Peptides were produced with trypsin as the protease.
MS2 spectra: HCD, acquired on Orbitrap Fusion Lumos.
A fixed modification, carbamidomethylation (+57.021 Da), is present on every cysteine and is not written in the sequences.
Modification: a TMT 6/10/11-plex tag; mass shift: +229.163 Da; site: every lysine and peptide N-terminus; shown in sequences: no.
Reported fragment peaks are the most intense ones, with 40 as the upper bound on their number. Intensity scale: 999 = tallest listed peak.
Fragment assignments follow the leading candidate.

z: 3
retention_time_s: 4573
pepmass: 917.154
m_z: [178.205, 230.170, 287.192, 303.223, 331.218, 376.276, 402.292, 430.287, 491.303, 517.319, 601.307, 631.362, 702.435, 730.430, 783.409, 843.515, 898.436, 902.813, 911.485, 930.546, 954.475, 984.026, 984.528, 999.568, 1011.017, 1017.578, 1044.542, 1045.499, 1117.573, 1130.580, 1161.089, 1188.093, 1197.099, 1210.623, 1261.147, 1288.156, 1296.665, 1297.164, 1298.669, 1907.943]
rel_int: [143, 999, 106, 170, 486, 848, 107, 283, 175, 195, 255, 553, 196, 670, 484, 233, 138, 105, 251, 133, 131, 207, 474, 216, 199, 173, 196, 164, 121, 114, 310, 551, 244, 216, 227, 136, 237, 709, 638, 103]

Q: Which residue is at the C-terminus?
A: Residue: lysine (K).

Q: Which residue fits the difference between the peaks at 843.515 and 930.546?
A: The residue mass of serine (S) is 87.032, which matches the gap of 87.031.

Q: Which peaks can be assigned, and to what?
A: 376.276 y1 | 491.303 y2 | 783.409 y4 | 898.436 y5 | 1045.499 y6 | 601.307 y7++ | 331.218 b1 | 430.287 b2 | 517.319 b3 | 631.362 b4 | 730.430 b5 | 843.515 b6 | 930.546 b7 | 1017.578 b8 | 984.026 b16++ | 999.568 b8-H2O | 303.223 a1 | 402.292 a2 | 702.435 a5 | 911.485 parent-NH3+++ | 230.170 cleaved tag | 984.528 b16++ 13C

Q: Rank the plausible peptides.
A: TVSNVISSIVFGDRFDYEDK, confident, 99%

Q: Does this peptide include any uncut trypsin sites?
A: 1 skipped, after R14.